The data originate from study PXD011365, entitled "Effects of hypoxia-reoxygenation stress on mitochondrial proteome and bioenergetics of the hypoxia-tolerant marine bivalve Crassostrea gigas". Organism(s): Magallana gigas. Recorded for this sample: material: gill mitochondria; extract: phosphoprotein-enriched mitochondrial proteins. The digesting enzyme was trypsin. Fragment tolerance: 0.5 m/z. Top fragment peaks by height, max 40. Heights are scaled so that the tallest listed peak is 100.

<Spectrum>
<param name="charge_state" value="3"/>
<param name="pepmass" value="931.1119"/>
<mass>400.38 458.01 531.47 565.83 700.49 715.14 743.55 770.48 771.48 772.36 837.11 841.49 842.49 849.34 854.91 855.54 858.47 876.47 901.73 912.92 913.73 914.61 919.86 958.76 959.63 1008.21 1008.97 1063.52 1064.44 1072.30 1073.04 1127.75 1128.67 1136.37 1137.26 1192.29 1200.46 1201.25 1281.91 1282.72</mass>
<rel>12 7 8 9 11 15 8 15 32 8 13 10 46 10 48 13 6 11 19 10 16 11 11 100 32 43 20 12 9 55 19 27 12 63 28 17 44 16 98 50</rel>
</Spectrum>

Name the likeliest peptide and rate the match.
TQYQQQVNEEDNLASEAQRPSTVR (very high, 99%)

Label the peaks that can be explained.
458.01 y8++, 565.83 y10++, 837.11 y15++, 901.73 y16++, 958.76 y17++, 1008.21 y18++, 1072.30 y19++, 1136.37 y20++, 1200.46 y21++, 1281.91 y22++, 854.91 y22+++, 876.47 b7, 858.47 b7-H2O, 715.14 y13++ or y19+++

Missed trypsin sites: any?
None were missed.

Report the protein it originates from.
Transmembrane protein 9 (A0A8W8J1X9), residues 138 to 161; it is shared, with other genes numbering 2.

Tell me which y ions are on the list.
y8, y10, y15, y16, y17, y18, y19, y20, y21 and y22.